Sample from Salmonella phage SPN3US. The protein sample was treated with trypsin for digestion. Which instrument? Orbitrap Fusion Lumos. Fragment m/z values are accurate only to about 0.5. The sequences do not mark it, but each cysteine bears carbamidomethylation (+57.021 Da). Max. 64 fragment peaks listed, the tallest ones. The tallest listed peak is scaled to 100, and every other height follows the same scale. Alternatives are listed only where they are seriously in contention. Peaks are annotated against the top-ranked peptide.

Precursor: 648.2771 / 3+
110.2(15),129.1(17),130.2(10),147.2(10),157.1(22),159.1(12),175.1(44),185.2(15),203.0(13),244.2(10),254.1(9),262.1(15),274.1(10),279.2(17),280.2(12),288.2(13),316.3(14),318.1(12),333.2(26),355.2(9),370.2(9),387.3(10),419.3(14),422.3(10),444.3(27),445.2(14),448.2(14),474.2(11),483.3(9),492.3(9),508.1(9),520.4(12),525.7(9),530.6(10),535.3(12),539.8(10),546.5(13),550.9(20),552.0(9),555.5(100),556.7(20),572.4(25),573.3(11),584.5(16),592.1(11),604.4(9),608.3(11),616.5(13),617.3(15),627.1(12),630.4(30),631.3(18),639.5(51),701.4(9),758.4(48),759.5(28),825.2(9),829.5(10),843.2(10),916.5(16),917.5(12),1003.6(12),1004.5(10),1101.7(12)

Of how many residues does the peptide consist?
It has 19 residues.

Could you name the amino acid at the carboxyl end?
Arginine, symbol R.

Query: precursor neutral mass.
Evaluating 3 × (m/z − 1.00728) gives 1941.809 Da.

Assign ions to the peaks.
y1 = 175.1, y2 = 288.2, y3 = 387.3, y4 = 444.3, y5 = 572.4, y6 = 701.4, y7 = 758.4, y8 = 829.5, y9 = 916.5, y10 = 1003.6, y11(2+) = 550.9, b2 = 203.0, b3 = 318.1, b8 = 843.2, y1-H2O = 157.1, y3-NH3 = 370.2, b8-H2O = 825.2, y5+i = 573.3, y7+i = 759.5, y10+i = 1004.5

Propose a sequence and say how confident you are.
SDDM(ox)SM(ox)GSPSSAGEQGVLR, near certain, 99%

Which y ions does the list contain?
y1, y2, y3, y4, y5, y6, y7, y8, y9, y10 and y11.

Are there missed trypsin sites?
Missed cleavages: none.

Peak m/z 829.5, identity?
m/z 829.5: y8, the last 8 residues (AGEQGVLR), charge 1+.

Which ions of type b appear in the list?
b2, b3 and b8.